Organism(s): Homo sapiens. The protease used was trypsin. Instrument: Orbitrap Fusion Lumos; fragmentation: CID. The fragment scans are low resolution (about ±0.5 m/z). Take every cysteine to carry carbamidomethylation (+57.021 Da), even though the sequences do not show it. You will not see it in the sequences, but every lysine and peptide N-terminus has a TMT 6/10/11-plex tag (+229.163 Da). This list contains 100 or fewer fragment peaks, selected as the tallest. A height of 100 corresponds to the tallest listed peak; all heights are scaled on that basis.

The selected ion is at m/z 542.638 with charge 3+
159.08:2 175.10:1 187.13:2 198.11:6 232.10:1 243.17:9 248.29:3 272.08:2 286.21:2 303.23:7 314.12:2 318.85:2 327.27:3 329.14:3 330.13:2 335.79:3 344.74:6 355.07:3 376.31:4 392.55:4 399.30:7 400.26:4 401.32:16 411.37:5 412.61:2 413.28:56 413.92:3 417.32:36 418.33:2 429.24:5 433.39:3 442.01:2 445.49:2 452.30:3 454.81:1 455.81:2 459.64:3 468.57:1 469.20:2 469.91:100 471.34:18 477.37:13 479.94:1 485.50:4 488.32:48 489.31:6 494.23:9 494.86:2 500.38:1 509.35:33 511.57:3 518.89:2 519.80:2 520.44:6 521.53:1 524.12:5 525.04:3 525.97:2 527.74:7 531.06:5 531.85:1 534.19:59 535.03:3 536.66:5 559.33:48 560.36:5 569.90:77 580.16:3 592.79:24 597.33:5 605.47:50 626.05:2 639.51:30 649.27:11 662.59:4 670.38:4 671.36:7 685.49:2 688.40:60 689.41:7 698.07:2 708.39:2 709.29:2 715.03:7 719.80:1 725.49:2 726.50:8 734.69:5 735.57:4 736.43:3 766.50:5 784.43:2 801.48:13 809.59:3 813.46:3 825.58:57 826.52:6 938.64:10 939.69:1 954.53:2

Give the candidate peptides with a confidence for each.
QLPAWIEAANQR (0.99)

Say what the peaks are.
y2 = 303.23; y6^2+ = 344.74; y3-H2O = 399.30; y7^2+ = 401.32; b5^2+ = 413.28; y3 = 417.32; y3 M+1 = 418.33; b6^2+ = 469.91; b2 = 471.34; y4 = 488.32; y4 M+1 = 489.31; y8^2+ = 494.23; b7^2+ = 534.19; y5 = 559.33; y5 M+1 = 560.36; b8^2+ = 569.90; b9^2+ = 605.47; b4 = 639.51; y6 = 688.40; y6 M+1 = 689.41; b11^2+ = 726.50; y7 = 801.48; b5 = 825.58; b5 M+1 = 826.52; b6 = 938.64; b6 M+1 = 939.69

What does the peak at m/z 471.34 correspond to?
That's b2 at m/z 471.34, in other words the first 2 residues (QL), charge 1+.